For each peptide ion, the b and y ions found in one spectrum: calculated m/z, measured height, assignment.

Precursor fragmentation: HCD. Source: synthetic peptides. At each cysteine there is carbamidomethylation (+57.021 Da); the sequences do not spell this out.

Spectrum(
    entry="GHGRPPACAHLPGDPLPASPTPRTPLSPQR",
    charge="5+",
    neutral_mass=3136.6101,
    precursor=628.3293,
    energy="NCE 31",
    data={175.119: (4, "y_1"), 195.088: (3, "b_2"), 400.230: (1, "y_3"), 408.210: (2, "b_4"), 417.239: (1, "y_11 3+"), 452.714: (1, "b_9 2+"), 475.226: (27, "b_14 3+"), 502.279: (14, "y_14 3+"), 507.577: (4, "b_15 3+"), 521.243: (14, "b_10 2+"), 526.304: (3, "y_9 2+"), 576.828: (2, "y_10 2+"), 577.785: (21, "b_11 2+"), 625.354: (18, "y_11 2+"), 654.823: (1, "b_13 2+"), 668.870: (21, "y_12 2+"), 704.389: (15, "y_13 2+"), 712.336: (48, "b_14 2+"), 745.406: (2, "y_21 3+"), 752.915: (100, "y_14 2+"), 760.862: (13, "b_15 2+"), 809.457: (1, "y_15 2+"), 817.404: (7, "b_16 2+"), 857.984: (5, "y_16 2+"), 904.421: (2, "b_9"), 1041.479: (2, "b_10"), 1154.564: (4, "b_11")}
)

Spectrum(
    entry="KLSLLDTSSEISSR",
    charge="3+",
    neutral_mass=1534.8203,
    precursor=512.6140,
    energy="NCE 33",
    data={175.119: (12, "y_1"), 231.637: (4, "y_4 2+"), 242.186: (4, "b_2"), 262.151: (14, "y_2"), 329.218: (4, "b_3"), 335.710: (2, "b_6 2+"), 339.674: (2, "y_6 2+"), 349.183: (93, "y_3"), 386.234: (3, "b_7 2+"), 442.302: (19, "b_4"), 462.267: (100, "y_4"), 555.386: (20, "b_5"), 591.310: (51, "y_5"), 670.413: (38, "b_6"), 678.342: (67, "y_6"), 765.374: (27, "y_7"), 771.461: (12, "b_7"), 858.493: (8, "b_8"), 866.421: (7, "y_8"), 945.525: (4, "b_9"), 981.448: (4, "y_9"), 1074.568: (11, "b_10")}
)

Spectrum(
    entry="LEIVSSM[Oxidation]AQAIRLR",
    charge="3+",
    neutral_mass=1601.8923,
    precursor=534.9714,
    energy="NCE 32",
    data={175.119: (7, "y_1"), 243.134: (72, "b_2"), 288.203: (1, "y_2"), 356.218: (13, "b_3"), 414.264: (2, "y_7 2+"), 487.782: (2, "y_8 2+"), 531.298: (12, "y_9 2+"), 574.814: (71, "y_10 2+"), 624.348: (77, "y_11 2+"), 680.890: (100, "y_12 2+"), 745.411: (29, "y_13 2+")}
)

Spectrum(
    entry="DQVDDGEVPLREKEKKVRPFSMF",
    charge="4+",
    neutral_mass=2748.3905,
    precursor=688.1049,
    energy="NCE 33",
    data={166.086: (28, "y_1"), 244.093: (100, "b_2"), 297.127: (4, "y_2"), 343.161: (6, "b_3"), 506.276: (1, "y_8 2+"), 570.323: (9, "y_9 2+"), 628.280: (2, "y_5"), 631.357: (9, "y_15 3+"), 634.845: (3, "y_10 2+"), 664.380: (7, "y_16 3+"), 698.892: (6, "y_11 2+"), 707.394: (1, "y_17 3+"), 726.401: (20, "y_18 3+"), 763.413: (3, "y_12 2+"), 764.744: (18, "y_19 3+"), 784.381: (4, "y_6"), 803.086: (42, "y_20 3+"), 818.431: (2, "b_21 3+"), 836.109: (25, "y_21 3+"), 841.464: (1, "y_13 2+"), 883.449: (10, "y_7"), 898.006: (1, "y_14 2+"), 946.532: (46, "y_15 2+"), 996.067: (14, "y_16 2+"), 1011.544: (8, "y_8"), 1060.588: (3, "y_17 2+"), 1089.099: (10, "y_18 2+"), 1139.639: (5, "y_9"), 1146.612: (8, "y_19 2+"), 1204.126: (8, "y_20 2+"), 1268.682: (3, "y_10")}
)